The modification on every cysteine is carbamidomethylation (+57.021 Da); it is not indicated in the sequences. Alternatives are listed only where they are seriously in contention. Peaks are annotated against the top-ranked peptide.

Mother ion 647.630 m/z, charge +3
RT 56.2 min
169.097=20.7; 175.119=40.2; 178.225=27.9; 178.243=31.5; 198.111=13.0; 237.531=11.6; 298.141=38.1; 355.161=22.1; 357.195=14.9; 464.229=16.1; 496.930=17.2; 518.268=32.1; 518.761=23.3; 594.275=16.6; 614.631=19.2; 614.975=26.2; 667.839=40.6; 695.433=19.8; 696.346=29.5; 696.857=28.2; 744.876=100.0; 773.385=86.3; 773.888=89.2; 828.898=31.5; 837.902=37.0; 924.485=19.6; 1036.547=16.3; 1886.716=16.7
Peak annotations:
y1+ +R: 175.12
y8++: 518.27
y11++ +GLE: 667.84
y12++ +G: 696.35
y13++ +P: 744.88
y14++ +G: 773.39
y15++ +E: 837.90
y15-H2O++: 828.90
b2-H3PO4+: 169.10
b3-H3PO4+: 298.14
b4-H3PO4+: 355.16
prec-H3PO4+++: 614.98
y14++ 13C: 773.89
Peptide candidates:
#1 S(+79.97)VEGPGGLEPSLDEYRR (0.90)
Mods: phosphorylation on S1; Backbone bonds with an ion: 7 of 16; Protein match: Protein FAM171A2 (Fam171a2, A2A699); Precursor neutral mass: 1939.868 Da

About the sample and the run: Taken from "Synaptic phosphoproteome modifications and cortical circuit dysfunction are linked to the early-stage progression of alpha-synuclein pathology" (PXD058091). The origin of the sample is Mus musculus. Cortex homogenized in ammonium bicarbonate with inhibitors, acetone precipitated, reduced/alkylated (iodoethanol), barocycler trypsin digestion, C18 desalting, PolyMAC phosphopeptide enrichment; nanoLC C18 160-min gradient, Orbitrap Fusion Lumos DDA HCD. The sample: strain: C57; material: sensorimotor cortex homogenate; treatment: alpha-synuclein preformed fibrils; time: 3 months post-injection; extract: phosphopeptide enrichment (PolyMAC). The digestion used trypsin. These are HCD spectra acquired on Orbitrap Fusion Lumos.